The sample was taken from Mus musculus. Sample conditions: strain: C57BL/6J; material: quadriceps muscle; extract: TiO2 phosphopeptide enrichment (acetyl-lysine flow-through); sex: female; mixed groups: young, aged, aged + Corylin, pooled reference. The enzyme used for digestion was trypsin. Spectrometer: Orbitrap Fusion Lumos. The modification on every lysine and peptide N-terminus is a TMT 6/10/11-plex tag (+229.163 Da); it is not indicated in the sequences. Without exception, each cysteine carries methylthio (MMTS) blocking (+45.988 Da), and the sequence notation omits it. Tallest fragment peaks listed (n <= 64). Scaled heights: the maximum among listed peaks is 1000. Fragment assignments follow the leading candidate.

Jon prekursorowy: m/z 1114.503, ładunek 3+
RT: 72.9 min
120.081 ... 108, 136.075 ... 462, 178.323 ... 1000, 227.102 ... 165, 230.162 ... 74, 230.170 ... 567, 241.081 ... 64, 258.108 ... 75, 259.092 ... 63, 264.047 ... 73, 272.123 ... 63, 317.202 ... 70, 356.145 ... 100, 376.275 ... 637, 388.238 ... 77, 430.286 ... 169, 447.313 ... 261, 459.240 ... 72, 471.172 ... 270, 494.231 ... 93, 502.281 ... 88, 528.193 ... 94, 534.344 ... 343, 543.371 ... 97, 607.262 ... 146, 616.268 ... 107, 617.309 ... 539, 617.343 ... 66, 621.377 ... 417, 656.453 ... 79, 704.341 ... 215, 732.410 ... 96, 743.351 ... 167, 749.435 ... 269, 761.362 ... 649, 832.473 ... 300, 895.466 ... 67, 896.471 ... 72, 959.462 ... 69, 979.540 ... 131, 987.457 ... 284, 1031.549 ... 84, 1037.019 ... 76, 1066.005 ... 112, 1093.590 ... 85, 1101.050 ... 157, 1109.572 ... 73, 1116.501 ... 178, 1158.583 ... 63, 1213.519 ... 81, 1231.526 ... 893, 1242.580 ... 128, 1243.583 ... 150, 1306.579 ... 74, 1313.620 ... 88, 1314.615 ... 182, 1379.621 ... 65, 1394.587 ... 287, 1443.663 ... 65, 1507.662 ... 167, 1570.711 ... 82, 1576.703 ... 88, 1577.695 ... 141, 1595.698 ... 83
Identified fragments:
376.28: y1 +K
447.31: y2 +A
534.34: y3 +S
621.38: y4 +S
749.44: y5 +Q
896.47: y6 +M[+15.9949]
1306.58: y9 +CNF
1577.70: y12 +AEA
388.24: b2 +GT
502.28: b4 +GG
617.31: b5 +D
704.34: b6 +S
761.36: b7 +G
987.46: b9 +PE
1116.50: b10 +E
1231.53: b11 +D
1394.59: b12 +Y
1507.66: b13 +L
430.29: y2-17
732.41: y5-17
832.47: y6-64
979.54: y7-64
1093.59: y8-64
1242.58: y9-64
1313.62: y10-64
1570.71: y13-64
743.35: b7-18
1213.52: b11-18
1576.70: b14-18
959.46: a9
227.10: int PE
241.08: int EE-18
258.11: int GAE
259.09: int EE
264.05: int CN
272.12: int AEA
356.15: int PEE
471.17: int PEED
120.08: imm F
136.08: imm Y
230.17: intact tag
1243.58: y9-64 isotope
Sequences that fit: {"GTGGDSGPEEDYLSLGAEACNFM[+15.9949]QSSAK": "99%"}
Theoretical neutral mass: 3340.4940 Da
Bonds covered: 18 of 27
Source protein: Synaptopodin-2 (Synpo2, Q91YE8)
Measured neutral mass: 3340.487 Da
Order not shown by the fragments: G1-T2, P8-E9, S14-G16, A17-A19, C20-F22